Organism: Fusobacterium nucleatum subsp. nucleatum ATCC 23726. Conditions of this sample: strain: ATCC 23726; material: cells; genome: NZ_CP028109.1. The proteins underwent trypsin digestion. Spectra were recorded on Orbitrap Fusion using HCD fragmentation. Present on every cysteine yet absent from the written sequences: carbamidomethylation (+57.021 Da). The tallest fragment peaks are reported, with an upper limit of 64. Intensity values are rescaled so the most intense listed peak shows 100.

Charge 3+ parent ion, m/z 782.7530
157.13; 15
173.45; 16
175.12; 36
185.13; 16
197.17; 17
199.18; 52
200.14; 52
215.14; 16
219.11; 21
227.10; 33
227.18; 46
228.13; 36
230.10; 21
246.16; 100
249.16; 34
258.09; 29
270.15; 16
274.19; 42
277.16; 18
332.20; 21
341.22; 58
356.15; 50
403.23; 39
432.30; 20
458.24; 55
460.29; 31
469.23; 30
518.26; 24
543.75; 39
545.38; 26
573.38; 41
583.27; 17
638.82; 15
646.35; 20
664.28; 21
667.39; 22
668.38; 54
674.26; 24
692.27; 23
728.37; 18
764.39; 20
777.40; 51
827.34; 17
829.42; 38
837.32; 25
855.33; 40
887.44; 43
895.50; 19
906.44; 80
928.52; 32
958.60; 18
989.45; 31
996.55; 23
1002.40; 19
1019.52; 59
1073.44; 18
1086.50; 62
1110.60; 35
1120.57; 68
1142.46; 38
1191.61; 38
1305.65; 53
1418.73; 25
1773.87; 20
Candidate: KFAILPEELNATIEMKDEVR (firm)
PTMs: none; Calculated monoisotopic mass: 2345.2301 Da; Matched intensity: 41%; Bonds covered: 14 of 19; Protein match: Inner membrane protein CreD (HMPREF0397_1237, D5RDF2); Position in protein: 101-120; Measured neutral mass: 2345.237 Da
Fragment annotation: {"175.12": "y1", "274.19": "y2", "403.23": "y3", "518.26": "y4", "646.35": "y5", "777.40": "y6", "906.44": "y7", "1019.52": "y8", "1120.57": "y9", "1191.61": "y10", "1305.65": "y11", "1418.73": "y12", "1773.87": "y15", "887.44": "y15^2+", "460.29": "b4", "573.38": "b5", "928.52": "b8", "432.30": "a4", "545.38": "a5", "332.20": "int(FAI)", "356.15": "int(PEE)", "469.23": "int(LPEE)", "583.27": "int(PEELN)"}